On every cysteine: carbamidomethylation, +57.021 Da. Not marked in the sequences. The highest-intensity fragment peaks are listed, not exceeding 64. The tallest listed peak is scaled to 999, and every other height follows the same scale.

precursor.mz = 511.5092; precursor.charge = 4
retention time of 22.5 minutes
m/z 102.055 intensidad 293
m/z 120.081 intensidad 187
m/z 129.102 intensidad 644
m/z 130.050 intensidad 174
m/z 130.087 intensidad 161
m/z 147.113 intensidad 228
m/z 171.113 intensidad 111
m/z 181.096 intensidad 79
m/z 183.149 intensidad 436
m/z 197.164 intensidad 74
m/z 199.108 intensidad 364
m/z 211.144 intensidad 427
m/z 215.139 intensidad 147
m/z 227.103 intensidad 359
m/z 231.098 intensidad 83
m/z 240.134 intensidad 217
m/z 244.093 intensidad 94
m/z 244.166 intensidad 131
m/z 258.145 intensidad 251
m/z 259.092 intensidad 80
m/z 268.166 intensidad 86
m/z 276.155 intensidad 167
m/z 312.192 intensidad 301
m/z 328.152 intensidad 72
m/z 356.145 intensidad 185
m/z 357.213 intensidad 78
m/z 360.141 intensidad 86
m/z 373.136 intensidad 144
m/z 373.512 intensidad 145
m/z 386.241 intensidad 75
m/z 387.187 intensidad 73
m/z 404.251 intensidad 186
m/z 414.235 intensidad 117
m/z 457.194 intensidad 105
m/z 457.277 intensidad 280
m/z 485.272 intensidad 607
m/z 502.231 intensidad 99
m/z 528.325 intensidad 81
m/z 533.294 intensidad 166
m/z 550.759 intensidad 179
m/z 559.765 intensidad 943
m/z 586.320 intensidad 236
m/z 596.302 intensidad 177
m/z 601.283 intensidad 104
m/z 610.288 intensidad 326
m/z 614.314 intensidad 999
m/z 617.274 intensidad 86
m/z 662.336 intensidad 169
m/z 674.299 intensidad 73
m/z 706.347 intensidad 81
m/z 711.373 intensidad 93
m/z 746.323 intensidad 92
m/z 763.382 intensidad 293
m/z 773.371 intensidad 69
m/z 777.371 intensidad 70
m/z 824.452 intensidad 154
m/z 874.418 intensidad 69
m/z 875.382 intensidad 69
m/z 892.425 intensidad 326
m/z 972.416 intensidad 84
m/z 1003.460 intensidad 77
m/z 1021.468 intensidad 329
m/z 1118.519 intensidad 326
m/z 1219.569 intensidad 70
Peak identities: imm(E) (102.06), y1-H2O (129.10), y1-NH3 (130.09), y1 (147.11), PL-CO internal (183.15), b4-NH3^2 (199.11), PL internal (211.14), LT internal (215.14), EP internal (227.10), ET internal (231.10), DGA internal (244.09), y2-H2O (258.15), EE internal (259.09), y2 (276.16), PLT internal (312.19), TPE internal (328.15), PEE internal (356.15), b3 (357.21), EET internal (360.14), DGAE internal (373.14), y9^3 (373.51), y3-H2O (386.24), EEK internal (387.19), y3 (404.25), b4 (414.24), TPEE internal (457.19), a5 (457.28), b5 (485.27), y8-H2O^2 (502.23), y4 (533.29), y9-H2O^2 (550.76), y9^2 (559.77), a6 (586.32), b6-H2O (596.30), y16^3 (601.28), y10^2 (610.29), b6 (614.31), y5 (662.34), y12-H2O^2 (706.35), b7 (711.37), y6 (763.38), b8 (824.45), y7-H2O (874.42), y7 (892.43), y8-H2O (1003.46), y8 (1021.47), y9 (1118.52), y10 (1219.57)
Plausible peptides: {"KIDGAEPLTPEETEEKEK": "secure, 99%"}
Matched intensity: 87%
Bond coverage: 16 of 17
Neutral mass: 2042.008 Da

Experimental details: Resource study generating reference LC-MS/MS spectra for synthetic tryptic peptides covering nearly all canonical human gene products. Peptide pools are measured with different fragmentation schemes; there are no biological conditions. Recorded for this sample: run type: standard. Fragmentation type: HCD. These are synthetic peptides, not a digest.